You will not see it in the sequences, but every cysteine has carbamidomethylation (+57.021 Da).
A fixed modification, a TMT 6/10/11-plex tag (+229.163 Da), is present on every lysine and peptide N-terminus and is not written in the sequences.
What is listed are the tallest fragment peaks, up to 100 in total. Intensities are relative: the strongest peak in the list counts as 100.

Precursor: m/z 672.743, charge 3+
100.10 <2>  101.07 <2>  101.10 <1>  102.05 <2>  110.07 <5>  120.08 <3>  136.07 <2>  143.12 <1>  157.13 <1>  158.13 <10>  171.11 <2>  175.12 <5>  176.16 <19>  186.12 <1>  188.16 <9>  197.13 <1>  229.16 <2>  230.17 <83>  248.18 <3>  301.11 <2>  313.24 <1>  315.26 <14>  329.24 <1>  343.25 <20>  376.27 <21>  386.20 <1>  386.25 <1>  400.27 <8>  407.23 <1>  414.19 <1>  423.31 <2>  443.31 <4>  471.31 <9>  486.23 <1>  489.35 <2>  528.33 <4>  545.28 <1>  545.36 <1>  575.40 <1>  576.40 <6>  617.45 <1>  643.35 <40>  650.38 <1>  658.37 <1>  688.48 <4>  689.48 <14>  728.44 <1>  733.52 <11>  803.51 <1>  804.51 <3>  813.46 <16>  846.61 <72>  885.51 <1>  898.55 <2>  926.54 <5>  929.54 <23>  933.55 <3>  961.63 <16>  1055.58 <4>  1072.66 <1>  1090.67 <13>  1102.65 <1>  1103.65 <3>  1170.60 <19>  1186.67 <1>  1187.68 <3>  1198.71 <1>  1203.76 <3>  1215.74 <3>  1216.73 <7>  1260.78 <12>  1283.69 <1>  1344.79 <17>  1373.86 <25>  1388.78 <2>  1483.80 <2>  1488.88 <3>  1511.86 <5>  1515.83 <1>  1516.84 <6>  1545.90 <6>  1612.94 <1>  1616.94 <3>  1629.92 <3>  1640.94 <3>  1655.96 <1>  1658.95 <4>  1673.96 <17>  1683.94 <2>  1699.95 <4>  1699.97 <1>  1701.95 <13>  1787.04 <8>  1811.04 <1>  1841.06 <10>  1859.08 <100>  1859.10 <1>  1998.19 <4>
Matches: {"LGAGDLGIEDIKK": "99%"}
Elemental formula: C82[13C]12H161N18[15N]3O26 | Monoisotopic mass: 2015.2235 Da | Explained intensity: 56% | Bond coverage: 12 of 12
Ion assignments:
imm E	102.05
int LG-CO	143.12
int LG	171.11
intact tag	230.17
int GAGD	301.11
a1	315.26
b1	343.25
y1	376.27
b2	400.27
a3	443.31
b3	471.31
b4	528.33
b5	643.35
y2	733.52
b7	813.46
y3	846.61
a8	898.55
b8	926.54
y4	961.63
b9	1055.58
y5-H2O	1072.66
y5	1090.67
b10	1170.60
y6	1203.76
y7	1260.78
b11	1283.69
y8	1373.86
y9	1488.88
y10	1545.90
a12	1612.94
y11	1616.94
b12	1640.94
y12-H2O	1655.96
y12	1673.96

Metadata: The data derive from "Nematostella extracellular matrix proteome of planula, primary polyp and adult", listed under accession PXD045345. The sample is from Nematostella vectensis. Recorded for this sample: material: decellularized mesoglea (extracellular matrix). Enzyme used for proteolysis: trypsin. The spectra were recorded on Q Exactive.